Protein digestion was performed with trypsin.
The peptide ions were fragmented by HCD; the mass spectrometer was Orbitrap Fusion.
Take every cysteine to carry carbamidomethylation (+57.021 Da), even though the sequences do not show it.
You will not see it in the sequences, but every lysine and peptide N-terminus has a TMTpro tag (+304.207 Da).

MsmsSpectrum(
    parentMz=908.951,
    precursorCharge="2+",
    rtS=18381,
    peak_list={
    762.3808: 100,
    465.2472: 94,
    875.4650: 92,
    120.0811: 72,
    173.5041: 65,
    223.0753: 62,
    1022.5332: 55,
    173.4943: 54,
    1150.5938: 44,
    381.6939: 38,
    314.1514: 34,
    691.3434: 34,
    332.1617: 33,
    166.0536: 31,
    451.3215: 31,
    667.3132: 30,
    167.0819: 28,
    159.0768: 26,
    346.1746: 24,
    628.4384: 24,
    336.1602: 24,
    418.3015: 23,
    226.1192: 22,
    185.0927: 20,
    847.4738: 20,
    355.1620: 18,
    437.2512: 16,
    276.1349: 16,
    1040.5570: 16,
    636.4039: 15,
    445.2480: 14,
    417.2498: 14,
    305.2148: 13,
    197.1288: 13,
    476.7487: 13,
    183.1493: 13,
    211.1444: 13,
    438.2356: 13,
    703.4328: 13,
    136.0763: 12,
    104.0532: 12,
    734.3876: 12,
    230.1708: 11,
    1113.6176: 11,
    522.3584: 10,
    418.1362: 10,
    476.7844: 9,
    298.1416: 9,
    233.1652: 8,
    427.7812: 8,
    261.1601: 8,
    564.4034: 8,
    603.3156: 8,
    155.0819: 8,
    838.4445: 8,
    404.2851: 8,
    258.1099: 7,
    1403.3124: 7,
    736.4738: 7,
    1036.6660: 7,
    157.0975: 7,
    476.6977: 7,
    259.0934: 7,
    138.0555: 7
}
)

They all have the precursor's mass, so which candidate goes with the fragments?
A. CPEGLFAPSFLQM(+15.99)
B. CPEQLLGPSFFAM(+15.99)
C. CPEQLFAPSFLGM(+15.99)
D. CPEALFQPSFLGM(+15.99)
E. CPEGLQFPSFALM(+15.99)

D - CPEALFQPSFLGM(+15.99). b and y ions matched to peaks: 3 for A, 3 for B, 7 for C, 10 for D and 3 for E.

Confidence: very high
Ions assigned: 762.3808 (b4+) | 465.2472 (b1+) | 875.4650 (b5+) | 120.0811 (imm. F) | 223.0753 (y2+) | 1022.5332 (b6+) | 1150.5938 (b7+) | 314.1514 (internal-PSF-H2O) | 691.3434 (b3+) | 332.1617 (internal-PSF) | 166.0536 (y1+) | 667.3132 (y6+) | 167.0819 (internal-PS-H2O) | 159.0768 (y2-CH4SO+) | 336.1602 (y3+) | 226.1192 (internal-QP) | 185.0927 (internal-PS) | 847.4738 (a5+) | 437.2512 (a1+) | 276.1349 (internal-FQ) | 445.2480 (internal-PSFL) | 305.2148 (tag ion) | 104.0532 (imm. M) | 734.3876 (a4+) | 298.1416 (internal-PEA) | 233.1652 (internal-LF-CO) | 261.1601 (internal-LF) | 603.3156 (y6-CH4SO+) | 157.0975 (internal-PS-CO)